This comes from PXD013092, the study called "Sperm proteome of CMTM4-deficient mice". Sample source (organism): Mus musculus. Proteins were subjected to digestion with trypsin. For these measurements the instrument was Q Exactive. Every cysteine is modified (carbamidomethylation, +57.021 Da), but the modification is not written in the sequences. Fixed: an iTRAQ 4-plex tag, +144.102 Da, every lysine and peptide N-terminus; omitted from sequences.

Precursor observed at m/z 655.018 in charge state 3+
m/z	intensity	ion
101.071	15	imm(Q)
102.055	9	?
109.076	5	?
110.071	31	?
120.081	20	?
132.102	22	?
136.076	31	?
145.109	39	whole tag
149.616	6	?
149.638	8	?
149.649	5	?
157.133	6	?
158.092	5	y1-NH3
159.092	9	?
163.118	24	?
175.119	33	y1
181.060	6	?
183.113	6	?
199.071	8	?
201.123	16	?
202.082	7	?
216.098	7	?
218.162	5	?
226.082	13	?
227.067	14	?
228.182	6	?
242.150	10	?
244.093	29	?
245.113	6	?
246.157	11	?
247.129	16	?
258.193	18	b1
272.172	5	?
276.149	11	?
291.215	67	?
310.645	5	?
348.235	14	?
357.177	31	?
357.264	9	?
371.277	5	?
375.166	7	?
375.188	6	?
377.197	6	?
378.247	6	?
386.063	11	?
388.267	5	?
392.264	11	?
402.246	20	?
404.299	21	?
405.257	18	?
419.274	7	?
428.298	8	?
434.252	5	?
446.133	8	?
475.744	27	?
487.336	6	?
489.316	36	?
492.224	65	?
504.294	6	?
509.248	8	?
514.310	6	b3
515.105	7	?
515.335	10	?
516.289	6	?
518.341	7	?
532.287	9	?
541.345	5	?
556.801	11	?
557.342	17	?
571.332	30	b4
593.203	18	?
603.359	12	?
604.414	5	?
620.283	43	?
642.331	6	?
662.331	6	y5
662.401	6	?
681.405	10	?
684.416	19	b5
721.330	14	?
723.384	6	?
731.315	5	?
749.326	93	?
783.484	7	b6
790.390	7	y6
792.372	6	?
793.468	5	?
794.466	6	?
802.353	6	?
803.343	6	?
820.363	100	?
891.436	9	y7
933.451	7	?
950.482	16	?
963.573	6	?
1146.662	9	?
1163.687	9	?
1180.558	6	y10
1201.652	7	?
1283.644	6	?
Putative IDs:
  LQQGIVTSTTQQMIDR, 0.90
PTMs: only the fixed ones; Molecular formula: C79[13C]3H143N24[15N]O28S; Calculated mass: 1962.0326 Da; Backbone bonds with an ion: 9 of 15; Organism: Mus musculus; Neutral mass: 1962.032 Da